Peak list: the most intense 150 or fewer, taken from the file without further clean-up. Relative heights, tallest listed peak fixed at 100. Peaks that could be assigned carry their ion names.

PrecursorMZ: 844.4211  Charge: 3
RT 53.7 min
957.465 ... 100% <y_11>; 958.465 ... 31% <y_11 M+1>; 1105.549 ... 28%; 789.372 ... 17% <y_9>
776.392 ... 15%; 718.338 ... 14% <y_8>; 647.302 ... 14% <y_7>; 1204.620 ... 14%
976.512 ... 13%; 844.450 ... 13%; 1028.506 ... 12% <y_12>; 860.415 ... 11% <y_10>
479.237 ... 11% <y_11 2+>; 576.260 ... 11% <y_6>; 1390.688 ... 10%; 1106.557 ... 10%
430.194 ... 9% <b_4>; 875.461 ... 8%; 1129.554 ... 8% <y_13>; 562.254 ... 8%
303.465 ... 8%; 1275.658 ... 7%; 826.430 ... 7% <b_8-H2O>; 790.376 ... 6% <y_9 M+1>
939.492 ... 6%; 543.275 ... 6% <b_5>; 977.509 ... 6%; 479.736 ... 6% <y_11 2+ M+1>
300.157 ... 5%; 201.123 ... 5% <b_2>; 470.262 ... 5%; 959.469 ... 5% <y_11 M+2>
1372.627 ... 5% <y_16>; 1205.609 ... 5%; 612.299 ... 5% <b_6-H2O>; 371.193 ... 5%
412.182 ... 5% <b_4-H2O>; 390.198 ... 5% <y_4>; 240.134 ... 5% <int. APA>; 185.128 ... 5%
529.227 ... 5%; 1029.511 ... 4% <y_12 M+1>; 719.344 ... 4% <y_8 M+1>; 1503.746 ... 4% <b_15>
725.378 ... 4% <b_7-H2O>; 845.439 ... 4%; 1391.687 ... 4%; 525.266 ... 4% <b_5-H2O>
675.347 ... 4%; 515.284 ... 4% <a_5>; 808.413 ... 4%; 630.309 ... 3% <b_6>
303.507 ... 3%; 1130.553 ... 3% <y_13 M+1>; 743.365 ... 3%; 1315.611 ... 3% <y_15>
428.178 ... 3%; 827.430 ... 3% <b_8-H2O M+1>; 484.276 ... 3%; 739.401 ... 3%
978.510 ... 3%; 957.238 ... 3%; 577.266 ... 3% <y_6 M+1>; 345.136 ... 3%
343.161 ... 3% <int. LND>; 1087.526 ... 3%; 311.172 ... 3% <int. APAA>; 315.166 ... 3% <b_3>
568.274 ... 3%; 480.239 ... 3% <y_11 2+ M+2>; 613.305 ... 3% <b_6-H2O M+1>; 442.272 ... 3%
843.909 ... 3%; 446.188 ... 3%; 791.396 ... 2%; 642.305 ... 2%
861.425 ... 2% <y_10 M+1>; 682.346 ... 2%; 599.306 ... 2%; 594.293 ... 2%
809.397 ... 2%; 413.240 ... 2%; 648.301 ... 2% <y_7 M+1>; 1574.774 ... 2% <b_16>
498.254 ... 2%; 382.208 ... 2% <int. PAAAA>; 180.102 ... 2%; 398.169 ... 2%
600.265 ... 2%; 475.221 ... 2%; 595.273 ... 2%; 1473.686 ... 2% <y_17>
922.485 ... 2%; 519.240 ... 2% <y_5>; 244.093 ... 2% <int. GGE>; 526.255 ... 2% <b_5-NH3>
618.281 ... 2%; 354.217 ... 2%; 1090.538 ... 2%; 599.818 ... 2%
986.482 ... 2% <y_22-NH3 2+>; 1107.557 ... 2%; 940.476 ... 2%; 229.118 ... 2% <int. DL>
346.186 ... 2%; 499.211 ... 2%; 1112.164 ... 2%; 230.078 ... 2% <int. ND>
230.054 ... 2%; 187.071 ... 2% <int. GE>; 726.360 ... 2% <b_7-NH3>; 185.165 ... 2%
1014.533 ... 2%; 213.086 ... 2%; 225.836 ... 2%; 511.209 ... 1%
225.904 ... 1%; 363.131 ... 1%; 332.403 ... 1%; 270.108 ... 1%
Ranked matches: {"SLNDLSLTITTGGETAPAAAAGEGGEK": "99%"}
PTMs: none
Formula: C105H175N29O43
Calculated mass: 2530.2399 Da
Precursor error: +0.6 ppm
Explained intensity: 57%
Bonds covered: 18 of 26
Organism: Drosophila melanogaster
Measured neutral mass: 2530.241 Da

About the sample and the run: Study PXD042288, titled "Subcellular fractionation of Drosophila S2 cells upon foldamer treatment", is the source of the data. Organism(s): Drosophila melanogaster. The sample: material: cultured cells; medium: Schneider's Drosophila medium; time: 48 h. Enzymatic digestion was performed using trypsin. Precursors were fragmented using HCD; instrument: Q Exactive HF.